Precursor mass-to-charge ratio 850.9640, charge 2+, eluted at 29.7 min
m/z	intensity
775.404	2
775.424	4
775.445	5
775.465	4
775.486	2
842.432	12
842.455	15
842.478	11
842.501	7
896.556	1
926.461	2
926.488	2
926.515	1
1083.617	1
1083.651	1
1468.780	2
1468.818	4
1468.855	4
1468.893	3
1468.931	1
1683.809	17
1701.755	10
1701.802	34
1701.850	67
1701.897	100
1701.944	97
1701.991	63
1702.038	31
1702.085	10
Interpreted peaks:
842.455  prec-NH3(2+)
775.445  y7
926.488  b9
Best hit: SVSRPGRGEPRFISVG
Reliability: 0.60
Observed mass: 1699.913 Da

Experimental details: The sample was obtained from Homo sapiens. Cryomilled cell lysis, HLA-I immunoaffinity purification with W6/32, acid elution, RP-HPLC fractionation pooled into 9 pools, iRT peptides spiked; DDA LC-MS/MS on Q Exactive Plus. Experimental condition: strain: C1R.B*07:02; material: B-lymphoblastoid cells; genotype: transfected with HLA-B*07:02; treatment: uninfected; extract: HLA class I peptides immunopurified with W6/32 antibody; fraction: pool 6. Peptides analyzed as is, no protease digest.